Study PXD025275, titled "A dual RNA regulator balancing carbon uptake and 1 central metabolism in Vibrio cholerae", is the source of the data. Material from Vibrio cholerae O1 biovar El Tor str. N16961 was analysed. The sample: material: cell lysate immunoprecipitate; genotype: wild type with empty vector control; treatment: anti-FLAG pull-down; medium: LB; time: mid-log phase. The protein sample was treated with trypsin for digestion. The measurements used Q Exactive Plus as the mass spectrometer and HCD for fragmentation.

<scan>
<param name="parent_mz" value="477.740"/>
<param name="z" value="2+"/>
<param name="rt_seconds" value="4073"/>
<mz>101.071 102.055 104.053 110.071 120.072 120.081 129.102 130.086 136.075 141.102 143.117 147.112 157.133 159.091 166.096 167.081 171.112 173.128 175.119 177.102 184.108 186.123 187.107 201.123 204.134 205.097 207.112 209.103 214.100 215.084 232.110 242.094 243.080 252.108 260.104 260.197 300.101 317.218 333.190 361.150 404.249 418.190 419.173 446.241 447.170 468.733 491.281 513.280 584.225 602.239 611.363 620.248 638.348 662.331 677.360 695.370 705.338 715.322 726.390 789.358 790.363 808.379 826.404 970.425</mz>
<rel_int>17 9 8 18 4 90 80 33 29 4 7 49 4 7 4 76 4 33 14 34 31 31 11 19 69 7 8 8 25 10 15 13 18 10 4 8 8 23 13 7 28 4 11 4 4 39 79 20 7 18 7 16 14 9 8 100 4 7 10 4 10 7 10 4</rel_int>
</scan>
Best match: QMGFSSLGK
Posterior probability: 0.99
Close rivals: none
Chemical formula: C41H67N11O13S
Matched intensity: 68%
Bonds covered: 8 of 8
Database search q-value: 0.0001
From protein: Acetyltransferase RfbO, CysE/LacA/LpxA/NodL family (VC_0252, H9L4Q4)
Residues: 14-22
Taxon: Vibrio cholerae
Precursor neutral mass: 953.465 Da
Order not fixed by the main ion series: none
Ion assignments: 147.112 = y1, 204.134 = y2, 317.218 = y3, 404.249 = y4, 491.281 = y5, 638.348 = y6, 695.370 = y7, 826.404 = y8, 260.104 = b2, 129.102 = y1-H2O, 130.086 = y1-NH3, 186.123 = y2-H2O, 187.107 = y2-NH3, 677.360 = y7-H2O, 242.094 = b2-H2O, 243.080 = b2-NH3, 300.101 = b3-NH3, 447.170 = b4-NH3, 620.248 = b6-H2O, 101.071 = a1, 232.110 = a2, 468.733 = p-H2O^2, 143.117 = int(LG-CO), 171.112 = int(LG), 173.128 = int(SL-CO), 177.102 = int(GF-CO), 201.123 = int(SL), 205.097 = int(GF), 104.053 = imm M, 120.081 = imm F